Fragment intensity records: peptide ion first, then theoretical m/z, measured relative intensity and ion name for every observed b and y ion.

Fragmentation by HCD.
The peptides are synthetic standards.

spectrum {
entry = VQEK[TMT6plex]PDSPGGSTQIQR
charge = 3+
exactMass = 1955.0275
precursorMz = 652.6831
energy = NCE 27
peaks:
> 175.12 140 <y1>
> 228.13 500 <b2>
> 303.18 100 <y2>
> 357.72 619 <b4²⁺>
> 463.76 160 <b6²⁺>
> 472.25 999 <y9²⁺>
> 507.28 539 <b7²⁺>
> 515.77 230 <y10²⁺>
> 555.80 90 <b8²⁺>
> 612.82 70 <b10²⁺>
> 621.81 749 <y12²⁺>
> 645.37 80 <y5>
> 714.43 739 <b4>
> 732.40 80 <y6>
> 789.42 180 <y7>
> 800.44 270 <y13²⁺>
> 846.44 410 <y8>
> 864.96 949 <y14²⁺>
> 926.51 130 <b6>
> 943.50 879 <y9>
> 1013.55 370 <b7>
> 1030.53 330 <y10>
> 1145.55 100 <y11>
> 1242.61 679 <y12>
}

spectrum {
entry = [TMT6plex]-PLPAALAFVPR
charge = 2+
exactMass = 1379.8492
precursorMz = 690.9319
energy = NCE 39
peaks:
> 175.12 210 <y1>
> 272.17 460 <y2>
> 327.22 100 <b1>
> 371.24 80 <y3>
> 440.31 999 <b2>
> 471.28 10 <y9²⁺>
> 518.31 60 <y4>
> 537.36 20 <b3>
> 589.35 80 <y5>
> 608.40 110 <b4>
> 679.43 450 <b5>
> 702.43 60 <y6>
> 773.47 90 <y7>
> 792.52 210 <b6>
> 844.50 80 <y8>
> 863.56 400 <b7>
> 941.56 989 <y9>
> 1010.62 230 <b8>
> 1054.64 120 <y10>
> 1109.69 110 <b9>
}

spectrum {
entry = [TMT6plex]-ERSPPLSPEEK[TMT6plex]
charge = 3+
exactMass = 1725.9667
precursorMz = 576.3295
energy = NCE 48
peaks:
> 258.16 679 <b2²⁺>
> 301.68 189 <b3²⁺>
> 350.20 283 <b4²⁺>
> 359.21 396 <b1>
> 366.21 189 <y4²⁺>
> 376.28 942 <y1>
> 398.73 905 <b5²⁺>
> 455.27 226 <b6²⁺>
> 498.79 132 <b7²⁺>
> 505.32 999 <y2>
> 515.31 339 <b2>
> 547.31 38 <b8²⁺>
> 563.32 57 <y8²⁺>
> 602.35 132 <b3>
> 611.84 38 <b9²⁺>
> 634.36 811 <y3>
> 684.89 19 <y10²⁺>
> 731.41 698 <y4>
> 796.45 57 <b5>
> 818.45 245 <y5>
> 909.54 57 <b6>
> 931.53 38 <y6>
> 996.57 38 <b7>
> 1028.58 38 <y7>
> 1125.64 19 <y8>
}

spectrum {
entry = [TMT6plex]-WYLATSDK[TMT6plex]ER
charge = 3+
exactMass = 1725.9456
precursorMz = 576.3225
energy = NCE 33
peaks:
> 175.12 541 <y1>
> 304.16 14 <y2>
> 331.21 999 <y3²⁺>
> 388.73 83 <y4²⁺>
> 416.25 264 <b1>
> 432.24 14 <y5²⁺>
> 482.77 69 <y6²⁺>
> 518.29 83 <y7²⁺>
> 574.83 180 <y8²⁺>
> 579.31 416 <b2>
> 656.36 444 <y9²⁺>
> 661.42 69 <y3>
> 692.40 361 <b3>
> 712.40 125 <b8²⁺>
> 763.43 444 <b4>
> 776.92 569 <b9²⁺>
> 863.48 69 <y5>
> 864.48 83 <b5>
> 964.53 83 <y6>
> 1035.56 111 <y7>
> 1066.54 264 <b7>
> 1148.65 69 <y8>
> 1311.71 55 <y9>
}

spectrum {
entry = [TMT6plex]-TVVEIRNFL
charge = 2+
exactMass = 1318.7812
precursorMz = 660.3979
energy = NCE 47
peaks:
> 132.10 40 <y1>
> 279.17 70 <y2>
> 331.22 579 <b1>
> 430.29 779 <b2>
> 464.29 60 <b6²⁺>
> 529.35 679 <b3>
> 549.31 290 <y4>
> 658.40 999 <b4>
> 662.40 290 <y5>
> 771.48 130 <b5>
> 791.44 50 <y6>
> 890.51 60 <y7>
> 989.58 40 <y8>
}

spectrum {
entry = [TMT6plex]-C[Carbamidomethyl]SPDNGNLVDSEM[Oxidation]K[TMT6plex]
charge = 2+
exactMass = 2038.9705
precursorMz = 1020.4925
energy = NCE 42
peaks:
> 376.28 420 <y1>
> 390.20 999 <b1>
> 477.23 549 <b2>
> 523.31 30 <y2>
> 689.31 480 <b4>
> 739.39 30 <y4>
> 803.36 130 <b5>
> 860.38 80 <b6>
> 974.42 240 <b7>
> 1087.50 100 <b8>
> 1186.57 40 <b9>
> 1301.60 70 <b10>
> 1388.63 10 <b11>
}

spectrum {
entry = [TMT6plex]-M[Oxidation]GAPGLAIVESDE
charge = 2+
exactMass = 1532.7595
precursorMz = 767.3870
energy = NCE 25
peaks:
> 148.06 164 <y1>
> 263.09 190 <y2>
> 350.12 316 <y3>
> 377.21 13 <b1>
> 479.16 253 <y4>
> 505.26 480 <b3>
> 578.23 329 <y5>
> 659.34 51 <b5>
> 691.31 63 <y6>
> 762.35 38 <y7>
> 772.42 303 <b6>
> 843.46 999 <b7>
> 956.54 822 <b8>
> 1029.51 152 <y10>
> 1055.61 455 <b9>
> 1184.65 152 <b10>
}

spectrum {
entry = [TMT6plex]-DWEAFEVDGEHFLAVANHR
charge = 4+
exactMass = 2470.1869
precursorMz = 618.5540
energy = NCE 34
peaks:
> 175.12 100 <y1>
> 312.18 40 <y2>
> 345.20 60 <b1>
> 426.22 100 <y3>
> 497.26 250 <y4>
> 531.28 200 <b2>
> 532.79 170 <y9²⁺>
> 596.33 170 <y5>
> 625.82 300 <y11²⁺>
> 660.32 649 <b3>
> 667.36 270 <y6>
> 683.34 470 <y12²⁺>
> 731.36 999 <b4>
> 732.87 549 <y13²⁺>
> 780.45 240 <y7>
> 797.39 420 <y14²⁺>
> 846.38 40 <b12²⁺>
> 870.93 190 <y15²⁺>
> 878.42 230 <b5>
> 906.44 50 <y16²⁺>
> 927.52 220 <y8>
> 1007.47 200 <b6>
> 1064.57 70 <y9>
}

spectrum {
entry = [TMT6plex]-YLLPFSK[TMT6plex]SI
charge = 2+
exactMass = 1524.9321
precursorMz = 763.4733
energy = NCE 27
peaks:
> 393.23 250 <b1>
> 454.28 30 <y6²⁺>
> 506.32 420 <b2>
> 576.39 40 <y3>
> 619.40 999 <b3>
> 654.41 190 <b7²⁺>
> 663.42 80 <y4>
> 697.93 180 <b8²⁺>
> 810.49 40 <y5>
> 863.52 30 <b5>
> 907.55 979 <y6>
> 1020.63 230 <y7>
> 1133.71 170 <y8>
}

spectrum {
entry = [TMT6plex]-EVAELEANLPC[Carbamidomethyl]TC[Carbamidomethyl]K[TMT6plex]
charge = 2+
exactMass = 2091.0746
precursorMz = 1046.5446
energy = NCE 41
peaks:
> 359.21 929 <b1>
> 376.28 290 <y1>
> 458.28 559 <b2>
> 529.32 480 <b3>
> 536.31 240 <y2>
> 637.35 210 <y3>
> 658.36 999 <b4>
> 771.45 370 <b5>
> 797.38 100 <y4>
> 894.44 999 <y5>
> 900.49 440 <b6>
> 971.52 310 <b7>
> 1007.52 160 <y6>
> 1085.57 320 <b8>
> 1121.56 90 <y7>
> 1192.60 80 <y8>
> 1198.65 50 <b9>
}

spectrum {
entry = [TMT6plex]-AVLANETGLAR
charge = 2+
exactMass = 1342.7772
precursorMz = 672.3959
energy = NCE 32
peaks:
> 175.12 799 <y1>
> 246.16 70 <y2>
> 301.21 999 <b1>
> 359.24 40 <y3>
> 400.28 929 <b2>
> 416.26 100 <y4>
> 513.36 619 <b3>
> 517.31 779 <y5>
> 584.40 430 <b4>
> 646.35 110 <y6>
> 698.44 380 <b5>
> 760.39 270 <y7>
> 827.48 619 <b6>
> 831.43 639 <y8>
> 928.53 230 <b7>
> 944.52 949 <y9>
> 985.55 629 <b8>
> 1043.58 809 <y10>
> 1098.64 290 <b9>
> 1169.67 340 <b10>
}

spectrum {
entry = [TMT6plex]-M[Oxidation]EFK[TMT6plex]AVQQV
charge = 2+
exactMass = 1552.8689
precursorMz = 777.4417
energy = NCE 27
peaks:
> 246.14 90 <y2>
> 374.20 110 <y3>
> 377.21 100 <b1>
> 473.27 20 <y4>
> 505.79 80 <b4²⁺>
> 506.25 110 <b2>
> 541.31 110 <b5²⁺>
> 590.84 400 <b6²⁺>
> 653.32 30 <b3>
> 654.87 679 <b7²⁺>
> 718.90 999 <b8²⁺>
> 901.57 60 <y6>
> 1010.57 30 <b4>
> 1048.64 110 <y7>
> 1081.61 30 <b5>
> 1177.68 50 <y8>
> 1180.68 90 <b6>
> 1308.74 50 <b7>
}

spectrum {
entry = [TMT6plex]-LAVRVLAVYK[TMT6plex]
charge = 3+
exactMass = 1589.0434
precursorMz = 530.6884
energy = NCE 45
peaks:
> 335.23 368 <b4²⁺>
> 343.25 552 <b1>
> 376.28 986 <y1>
> 384.77 53 <b5²⁺>
> 414.29 894 <b2>
> 441.31 105 <b6²⁺>
> 476.83 237 <b7²⁺>
> 513.36 486 <b3>
> 526.36 92 <b8²⁺>
> 539.34 999 <y2>
> 607.89 39 <b9²⁺>
> 638.41 408 <y3>
> 669.46 53 <b4>
> 709.44 513 <y4>
> 768.53 53 <b5>
> 822.53 237 <y5>
> 881.61 53 <b6>
> 921.60 105 <y6>
> 952.65 145 <b7>
> 1051.72 66 <b8>
> 1077.70 118 <y7>
}